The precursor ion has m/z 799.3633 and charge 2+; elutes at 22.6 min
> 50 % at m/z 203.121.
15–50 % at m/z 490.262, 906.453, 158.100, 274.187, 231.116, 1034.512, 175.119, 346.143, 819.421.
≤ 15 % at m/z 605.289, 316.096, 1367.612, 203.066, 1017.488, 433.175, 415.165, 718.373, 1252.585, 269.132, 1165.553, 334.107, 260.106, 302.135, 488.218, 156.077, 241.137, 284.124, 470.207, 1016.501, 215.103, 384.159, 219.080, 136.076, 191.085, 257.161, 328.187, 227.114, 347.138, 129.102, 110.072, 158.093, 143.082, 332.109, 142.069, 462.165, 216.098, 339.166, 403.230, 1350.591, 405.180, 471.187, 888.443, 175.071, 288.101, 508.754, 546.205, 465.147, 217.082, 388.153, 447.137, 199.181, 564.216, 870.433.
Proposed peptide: MVDSMQSTLDSEVR
Match confidence: 99%
Mods: none; Calculated monoisotopic mass: 1596.7124 Da; Precursor error: -0.2 ppm; Explained intensity: 82%; Bonds covered: 12 of 13; Measured neutral mass: 1596.712 Da
Peak annotations:
| m/z | ion |
|---|---|
| 158.093 | y1-NH3 |
| 175.071 | DS-CO internal |
| 175.119 | y1 |
| 191.085 | SM-CO internal |
| 203.066 | DS internal |
| 203.121 | a2 |
| 215.103 | VD internal |
| 216.098 | QS internal |
| 217.082 | SE internal |
| 219.080 | SM internal |
| 231.116 | b2 |
| 257.161 | y2-NH3 |
| 260.106 | MQ internal |
| 274.187 | y2 |
| 284.124 | VDS-H2O internal |
| 302.135 | VDS internal |
| 316.096 | DSM-H2O internal |
| 332.109 | DSE internal |
| 334.107 | DSM internal |
| 346.143 | b3 |
| 347.138 | SMQ internal |
| 403.230 | y3 |
| 405.180 | a4 |
| 415.165 | b4-H2O |
| 433.175 | b4 |
| 462.165 | DSMQ internal |
| 490.262 | y4 |
| 508.754 | y9-H2O(2+) |
| 546.205 | b5-H2O |
| 564.216 | b5 |
| 605.289 | y5 |
| 718.373 | y6 |
| 819.421 | y7 |
| 888.443 | y8-H2O |
| 906.453 | y8 |
| 1016.501 | y9-H2O |
| 1017.488 | y9-NH3 |
| 1034.512 | y9 |
| 1165.553 | y10 |
| 1252.585 | y11 |
| 1350.591 | y12-NH3 |
| 1367.612 | y12 |

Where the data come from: Conditions of this sample: organism: Vibrio anguillarum. The proteins underwent trypsin digestion. Tandem mass spectra were obtained on Q Exactive by means of HCD fragmentation.